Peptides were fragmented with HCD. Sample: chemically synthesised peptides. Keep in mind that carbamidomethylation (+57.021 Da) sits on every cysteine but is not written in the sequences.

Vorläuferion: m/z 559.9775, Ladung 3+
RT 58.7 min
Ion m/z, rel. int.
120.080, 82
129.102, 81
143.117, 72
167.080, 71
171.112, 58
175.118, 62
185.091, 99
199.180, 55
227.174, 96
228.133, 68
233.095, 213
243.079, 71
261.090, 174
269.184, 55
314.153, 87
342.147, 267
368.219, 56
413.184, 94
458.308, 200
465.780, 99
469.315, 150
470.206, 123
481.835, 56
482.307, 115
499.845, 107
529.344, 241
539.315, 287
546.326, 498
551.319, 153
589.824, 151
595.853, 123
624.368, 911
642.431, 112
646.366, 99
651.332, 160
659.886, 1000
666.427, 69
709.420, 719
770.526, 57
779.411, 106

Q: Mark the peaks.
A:
  175.118 y1 +R
  458.308 y4 +ALV
  529.344 y5 +A
  642.431 y6 +L
  770.526 y7 +K
  465.780 y8^2 +C
  539.315 y9^2 +F
  595.853 y10^2 +L
  624.368 y11^2 +G
  659.886 y12^2 +A
  709.420 y13^2 +V
  261.090 b2 +EM
  243.079 b2-H2O
  342.147 b3-H2O
  413.184 b4-H2O
  470.206 b5-H2O
  233.095 a2
  143.117 internal-VA-CO
  171.112 internal-VA
  228.133 internal-VAG
  120.080 immonium F

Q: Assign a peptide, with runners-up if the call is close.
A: EMVAGLFCKLAALVR
Estimated confidence: 0.99

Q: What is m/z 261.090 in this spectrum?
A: That's b2 at m/z 261.090, in other words the first 2 residues (EM), charge 1+.

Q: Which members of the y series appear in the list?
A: y1, y4, y5, y6, y7, y8, y9, y10, y11, y12 and y13.

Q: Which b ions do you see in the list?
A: b2.